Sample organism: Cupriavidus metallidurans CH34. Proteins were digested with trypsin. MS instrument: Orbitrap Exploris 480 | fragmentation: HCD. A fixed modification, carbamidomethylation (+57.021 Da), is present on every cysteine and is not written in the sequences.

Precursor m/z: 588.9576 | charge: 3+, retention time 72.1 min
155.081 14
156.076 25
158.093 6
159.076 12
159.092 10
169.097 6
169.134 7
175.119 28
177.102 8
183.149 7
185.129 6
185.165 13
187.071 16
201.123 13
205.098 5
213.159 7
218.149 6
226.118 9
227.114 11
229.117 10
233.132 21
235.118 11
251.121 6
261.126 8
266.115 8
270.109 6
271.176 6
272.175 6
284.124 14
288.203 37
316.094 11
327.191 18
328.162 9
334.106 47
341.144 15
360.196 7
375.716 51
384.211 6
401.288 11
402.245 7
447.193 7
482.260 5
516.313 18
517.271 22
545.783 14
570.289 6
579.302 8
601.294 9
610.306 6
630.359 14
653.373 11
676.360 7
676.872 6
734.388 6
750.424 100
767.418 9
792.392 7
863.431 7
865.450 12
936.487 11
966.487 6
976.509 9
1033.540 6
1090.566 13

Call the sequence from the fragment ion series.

In neutral form, the 3+ precursor at m/z 588.9576 has a mass of 1763.851 Da.

y series from the C-terminal end, starting value H2O + H+ (19.018):
y1 175.119: +156.101 = R
y2 288.203: +113.084 = L/I
y3 401.288: +113.085 = L/I
y4 516.313: +115.025 = D
y5 653.373: +137.060 = H
y6 750.424: +97.051 = P
y7 865.450: +115.026 = D
y8 936.487: +71.037 = A
y9 1033.540: +97.053 = P
y10 1090.566: +57.026 = G
Final y -> MH+: 674.29 = unidentified residues

In the b series, reading runs from the N-terminus and begins at a proton (1.007):
b? 187.071: +186.064 = possibly W, or A + D, or E + G
b? 334.106: +147.035 = M(+15.99)
b? 447.193: +113.087 = L/I

The complement of y 1090.566 lies 228.11 from b 447.193: possibly D + L/I, or E + V, or M + P

Combined: <186.064>M(+15.99)L<228.11>GPADPHDLLR. These steps give only the mass of each gap. Read L as L or I.

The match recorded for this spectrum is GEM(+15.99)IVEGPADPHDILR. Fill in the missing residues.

- GE: calculated 186.064, observed 186.064
- VE: calculated 228.111, observed 228.11
Calculated mass 1763.851 Da; observed 1763.851 Da.

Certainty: very strong, 99%
Fragment ions:
| m/z | ion |
|---|---|
| 750.424 | y6 |
| 375.716 | y6^2+ |
| 334.106 | b3 |
| 288.203 | y2 |
| 175.119 | y1 |
| 517.271 | y9^2+ |
| 233.132 | internal-M(+15.99)I-28 |
| 516.313 | y4 |
| 327.191 | y5^2+ |
| 187.071 | b2 |
| 341.144 | internal-GPAD |
| 545.783 | y10^2+ |
| 155.081 | internal-GP |
| 284.124 | internal-EGP |
| 201.123 | internal-VE-28 |
| 185.165 | internal-IV-28 |
| 1090.566 | y10 |
| 159.076 | a2 |
| 865.450 | y7 |
| 316.094 | b3-18 |
| 401.288 | y3 |
| 653.373 | y5 |
| 235.118 | internal-PH |
| 936.487 | y8 |
| 229.117 | internal-VE |
| 601.294 | y11-18^2+ |
| 226.118 | internal-GPA |
| 266.115 | internal-EGP-18 |
| 261.126 | internal-M(+15.99)I |
| 447.193 | b4 |
| 360.196 | internal-M(+15.99)IV |
| 213.159 | internal-IV |
| 270.109 | b3-64 |
| 158.093 | y1-17 |
| 169.097 | internal-PA |
| 610.306 | y11^2+ |
| 271.176 | y2-17 |
| 1033.540 | y9 |
| 482.260 | b5-64 |